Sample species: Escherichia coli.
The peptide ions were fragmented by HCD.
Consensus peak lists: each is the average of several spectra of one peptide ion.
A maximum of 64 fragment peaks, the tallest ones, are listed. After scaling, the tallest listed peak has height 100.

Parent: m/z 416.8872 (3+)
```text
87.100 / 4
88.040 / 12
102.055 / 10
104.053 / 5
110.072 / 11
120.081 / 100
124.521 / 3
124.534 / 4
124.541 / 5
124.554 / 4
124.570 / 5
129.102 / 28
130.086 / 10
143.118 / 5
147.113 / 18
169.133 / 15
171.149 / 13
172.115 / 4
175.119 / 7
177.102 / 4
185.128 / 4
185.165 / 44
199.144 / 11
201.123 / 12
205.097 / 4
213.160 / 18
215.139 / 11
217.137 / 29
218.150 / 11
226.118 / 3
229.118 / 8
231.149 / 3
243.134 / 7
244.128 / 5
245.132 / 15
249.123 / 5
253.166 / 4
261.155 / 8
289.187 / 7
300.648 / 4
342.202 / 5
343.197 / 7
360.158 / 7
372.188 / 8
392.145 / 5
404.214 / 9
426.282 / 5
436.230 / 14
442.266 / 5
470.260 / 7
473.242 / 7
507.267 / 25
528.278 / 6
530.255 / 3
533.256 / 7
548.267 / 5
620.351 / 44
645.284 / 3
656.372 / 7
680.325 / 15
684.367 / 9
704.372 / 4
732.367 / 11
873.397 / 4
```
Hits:
  VVGDVVFEDAAK	high, 99%
Modifications: none | Monoisotopic mass: 1247.6398 Da | Explained intensity: 40% | Source protein: Bifunctional protein FolD (folD, P24186) | Species: Escherichia coli | Residues the ladder does not order: G3-V5
Fragment ions: 88.040 -> imm(D), 102.055 -> imm(E), 120.081 -> imm(F), 129.102 -> y1-H2O, 130.086 -> y1-NH3, 147.113 -> y1, 171.149 -> a2, 199.144 -> b2, 201.123 -> y2-NH3, 218.150 -> y2, 289.187 -> y3, 392.145 -> FED internal, 404.214 -> y4, 442.266 -> a5, 470.260 -> b5, 533.256 -> y5, 680.325 -> y6